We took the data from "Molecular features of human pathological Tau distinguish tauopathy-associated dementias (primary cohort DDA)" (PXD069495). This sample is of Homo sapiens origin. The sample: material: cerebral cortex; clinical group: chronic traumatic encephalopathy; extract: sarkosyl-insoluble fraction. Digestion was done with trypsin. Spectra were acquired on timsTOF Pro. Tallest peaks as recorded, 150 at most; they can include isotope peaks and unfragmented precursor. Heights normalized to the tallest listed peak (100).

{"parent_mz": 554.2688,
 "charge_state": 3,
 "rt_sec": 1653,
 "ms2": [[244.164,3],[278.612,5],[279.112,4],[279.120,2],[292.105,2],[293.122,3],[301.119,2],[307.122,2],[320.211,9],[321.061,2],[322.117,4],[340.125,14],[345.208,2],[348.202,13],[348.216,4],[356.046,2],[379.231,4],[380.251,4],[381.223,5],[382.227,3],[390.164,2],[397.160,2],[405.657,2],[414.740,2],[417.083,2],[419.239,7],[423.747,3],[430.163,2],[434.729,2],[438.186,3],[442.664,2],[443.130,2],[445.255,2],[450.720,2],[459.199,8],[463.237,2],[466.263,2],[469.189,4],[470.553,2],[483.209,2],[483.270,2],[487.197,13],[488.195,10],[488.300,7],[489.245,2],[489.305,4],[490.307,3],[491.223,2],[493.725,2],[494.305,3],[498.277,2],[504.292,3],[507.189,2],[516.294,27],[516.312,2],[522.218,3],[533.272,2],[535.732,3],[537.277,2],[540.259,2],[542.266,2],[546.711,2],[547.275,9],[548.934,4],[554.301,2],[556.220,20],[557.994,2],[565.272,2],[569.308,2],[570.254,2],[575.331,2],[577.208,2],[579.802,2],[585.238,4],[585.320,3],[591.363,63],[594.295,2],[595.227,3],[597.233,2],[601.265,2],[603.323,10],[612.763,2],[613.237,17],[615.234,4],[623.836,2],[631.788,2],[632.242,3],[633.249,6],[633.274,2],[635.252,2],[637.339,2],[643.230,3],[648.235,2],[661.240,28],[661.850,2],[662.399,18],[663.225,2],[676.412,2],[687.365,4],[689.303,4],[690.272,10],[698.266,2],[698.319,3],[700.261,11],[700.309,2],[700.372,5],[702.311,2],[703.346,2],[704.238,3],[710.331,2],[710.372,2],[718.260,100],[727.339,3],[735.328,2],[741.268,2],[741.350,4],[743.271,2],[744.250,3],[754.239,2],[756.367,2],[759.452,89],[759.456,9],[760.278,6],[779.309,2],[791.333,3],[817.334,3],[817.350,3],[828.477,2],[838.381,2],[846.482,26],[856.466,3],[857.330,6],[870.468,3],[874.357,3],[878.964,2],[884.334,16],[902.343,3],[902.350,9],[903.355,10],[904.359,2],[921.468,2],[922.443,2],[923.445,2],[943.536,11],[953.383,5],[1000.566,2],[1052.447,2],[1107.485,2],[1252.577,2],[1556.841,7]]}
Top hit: HSDFC(+71.04)GPSPAPLHPK
Estimated confidence: near certain
PTMs: propionamide on C5
Elemental formula: C74H109N21O21S
Bonds covered: 11 of 14
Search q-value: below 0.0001
Neutral mass: 1659.785 Da
Order not shown by the fragments: H1-D3, P14-K15
Peak annotations: 244.164 -> y2, 381.223 -> y3, 494.305 -> y4, 591.363 -> y5, 662.399 -> y6, 759.452 -> y7, 846.482 -> y8, 423.747 -> y8^2, 943.536 -> y9, 1000.566 -> y10, 340.125 -> b3, 487.197 -> b4, 661.240 -> b5, 718.260 -> b6, 902.343 -> b8, 535.732 -> b10^2, 828.477 -> y8-H2O, 414.740 -> y8-H2O^2, 710.331 -> y13-NH3^2, 322.117 -> b3-H2O, 469.189 -> b4-H2O, 643.230 -> b5-H2O, 700.261 -> b6-H2O, 884.334 -> b8-H2O, 442.664 -> b8-H2O^2, 631.788 -> b12-H2O^2, 700.309 -> b13-H2O^2, 459.199 -> a4, 633.249 -> a5, 874.357 -> a8, 348.202 -> internal PLH, 379.231 -> internal PAPL, 419.239 -> internal APLH, 445.255 -> internal PLHP, 516.294 -> internal PAPLH